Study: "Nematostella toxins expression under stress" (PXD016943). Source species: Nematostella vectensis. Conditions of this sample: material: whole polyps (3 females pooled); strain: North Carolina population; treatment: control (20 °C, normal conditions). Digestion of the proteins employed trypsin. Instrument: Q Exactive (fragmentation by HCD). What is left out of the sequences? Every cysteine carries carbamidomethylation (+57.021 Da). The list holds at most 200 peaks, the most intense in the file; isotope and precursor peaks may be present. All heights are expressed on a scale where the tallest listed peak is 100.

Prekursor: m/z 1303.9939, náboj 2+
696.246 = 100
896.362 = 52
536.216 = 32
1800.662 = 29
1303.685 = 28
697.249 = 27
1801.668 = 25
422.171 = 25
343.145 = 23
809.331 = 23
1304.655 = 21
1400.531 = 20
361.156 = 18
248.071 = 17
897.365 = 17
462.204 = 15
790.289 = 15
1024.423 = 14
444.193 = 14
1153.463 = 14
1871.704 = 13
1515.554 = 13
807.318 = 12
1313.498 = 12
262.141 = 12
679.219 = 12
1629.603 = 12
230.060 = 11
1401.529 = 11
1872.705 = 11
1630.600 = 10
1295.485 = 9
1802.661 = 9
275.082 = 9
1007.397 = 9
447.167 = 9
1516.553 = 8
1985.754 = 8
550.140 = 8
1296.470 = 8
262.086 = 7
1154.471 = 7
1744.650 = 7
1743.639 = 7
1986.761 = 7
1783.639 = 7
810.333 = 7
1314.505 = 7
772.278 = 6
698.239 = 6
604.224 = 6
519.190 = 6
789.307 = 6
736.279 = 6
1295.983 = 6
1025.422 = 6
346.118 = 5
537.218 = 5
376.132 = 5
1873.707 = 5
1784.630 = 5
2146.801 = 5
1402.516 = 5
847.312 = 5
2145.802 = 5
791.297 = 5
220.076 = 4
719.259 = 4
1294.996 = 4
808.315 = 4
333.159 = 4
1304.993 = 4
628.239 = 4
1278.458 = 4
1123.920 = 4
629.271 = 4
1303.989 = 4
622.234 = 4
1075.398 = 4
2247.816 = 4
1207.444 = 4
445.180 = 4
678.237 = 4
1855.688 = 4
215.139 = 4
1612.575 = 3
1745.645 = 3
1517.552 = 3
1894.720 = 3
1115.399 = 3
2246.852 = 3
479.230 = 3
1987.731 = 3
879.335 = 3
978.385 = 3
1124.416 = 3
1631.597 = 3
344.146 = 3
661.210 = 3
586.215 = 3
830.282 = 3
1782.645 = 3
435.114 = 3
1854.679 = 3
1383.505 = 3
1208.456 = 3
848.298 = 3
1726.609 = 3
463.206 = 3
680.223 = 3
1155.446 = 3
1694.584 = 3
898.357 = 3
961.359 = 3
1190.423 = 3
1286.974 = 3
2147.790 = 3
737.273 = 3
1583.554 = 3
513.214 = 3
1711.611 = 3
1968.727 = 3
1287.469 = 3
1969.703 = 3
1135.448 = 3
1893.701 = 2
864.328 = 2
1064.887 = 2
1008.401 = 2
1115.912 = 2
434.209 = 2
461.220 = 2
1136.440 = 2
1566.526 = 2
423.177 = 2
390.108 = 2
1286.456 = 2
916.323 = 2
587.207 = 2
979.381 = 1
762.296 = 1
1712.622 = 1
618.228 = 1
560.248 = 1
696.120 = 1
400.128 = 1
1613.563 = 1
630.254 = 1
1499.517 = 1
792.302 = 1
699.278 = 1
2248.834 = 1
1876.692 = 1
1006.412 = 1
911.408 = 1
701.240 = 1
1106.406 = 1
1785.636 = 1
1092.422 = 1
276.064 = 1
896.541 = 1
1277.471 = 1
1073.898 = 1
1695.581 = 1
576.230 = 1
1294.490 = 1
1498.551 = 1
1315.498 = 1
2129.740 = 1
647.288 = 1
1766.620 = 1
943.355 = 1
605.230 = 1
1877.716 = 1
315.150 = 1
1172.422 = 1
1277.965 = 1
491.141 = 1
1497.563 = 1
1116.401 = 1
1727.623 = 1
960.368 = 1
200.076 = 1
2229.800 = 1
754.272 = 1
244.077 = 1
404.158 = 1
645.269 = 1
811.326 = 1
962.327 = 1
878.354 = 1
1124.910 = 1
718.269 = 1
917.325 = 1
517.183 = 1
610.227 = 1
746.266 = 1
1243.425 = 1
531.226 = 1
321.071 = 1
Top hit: CSITCNAGNNDSCEQSICNCDK, 99%
Formula: C95H155N33O43S5
Monoisotopic mass: 2605.9560 Da
Precursor mass error: +6.6 ppm
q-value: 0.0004
Precursor neutral mass: 2605.973 Da
Cleavage: one end was not made by the enzyme
Order taken from the database: C1-S2, D21-K22
Fragment assignments:
mz,ion
215.139,internal-IT
220.076,a2
230.060,b2-H2O
244.077,internal-TC-H2O
248.071,b2
262.086,internal-TC
262.141,y2
275.082,internal-CN
276.064,internal-CD
333.159,a3
343.145,b3-H2O
344.146,b3-H2O isotope
346.118,internal-CNA
361.156,b3
376.132,internal-TCN
390.108,internal-NCD
404.158,y3-H2O
422.171,y3
423.177,y3 isotope
434.209,a4
435.114,internal-CNC
444.193,b4-H2O
447.167,internal-TCNA
462.204,b4
463.206,b4 isotope
519.190,y4-NH3
536.216,y4
537.218,y4 isotope
550.140,internal-CNCD
604.224,b5-H2O
605.230,b5-H2O isotope
622.234,b5
678.237,y5-H2O
679.219,y5-NH3
680.223,y5-NH3 isotope
696.246,y5
697.249,y5 isotope
718.269,b6-H2O
719.259,b6-NH3
736.279,b6
789.307,b7-H2O
790.289,b7-NH3
791.297,b7-NH3 isotope
792.302,b7-NH3 2nd isotope
807.318,b7
808.315,b7 isotope
809.331,y6
810.333,y6 isotope
847.312,b8-NH3
864.328,b8
878.354,y7-H2O
879.335,y7-NH3
896.362,y7
897.365,y7 isotope
960.368,b9-H2O
961.359,b9-NH3
978.385,b9
979.381,b9 isotope
1006.412,y8-H2O
1007.397,y8-NH3
1008.401,y8-NH3 isotope
1024.423,y8
1025.422,y8 isotope
1064.887,y18-NH3++
1075.398,b10-NH3
1092.422,b10
1115.399,y19-NH3++
1123.920,y19++
1124.416,y19++ isotope
1124.910,y19++ 2nd isotope
1135.448,y9-H2O
1153.463,y9
1154.471,y9 isotope
1190.423,b11-NH3
1207.444,b11
1208.456,b11 isotope
1277.471,b12-NH3
1294.490,b12
1294.996,prec-H2O++
1295.485,prec-NH3++
1295.983,prec-NH3++ isotope
1303.989,prec++
1313.498,y10
1314.505,y10 isotope
1315.498,y10 2nd isotope
1383.505,y11-NH3
1400.531,y11
1401.529,y11 isotope
1497.563,y12-H2O
1515.554,y12
1516.553,y12 isotope
1517.552,y12 2nd isotope
1566.526,b14-NH3
1583.554,b14
1612.575,y13-NH3
1629.603,y13
1630.600,y13 isotope
1631.597,y13 2nd isotope
1694.584,b15-NH3
1695.581,b15-NH3 isotope
1711.611,b15
1712.622,b15 isotope
1726.609,y14-NH3
1727.623,y14-NH3 isotope
1743.639,y14
1744.650,y14 isotope
1745.645,y14 2nd isotope
1782.645,y15-H2O
1783.639,y15-NH3
1784.630,y15-NH3 isotope
1785.636,y15-NH3 2nd isotope
1800.662,y15
1801.668,y15 isotope
1802.661,y15 2nd isotope
1854.679,y16-NH3
1855.688,y16-NH3 isotope
1871.704,y16
1872.705,y16 isotope
1873.707,y16 2nd isotope
1893.701,b17-H2O
1894.720,b17-NH3
1968.727,y17-NH3
1985.754,y17
1986.761,y17 isotope
2145.802,y18
2146.801,y18 isotope
2147.790,y18 2nd isotope
2229.800,y19-NH3
2246.852,y19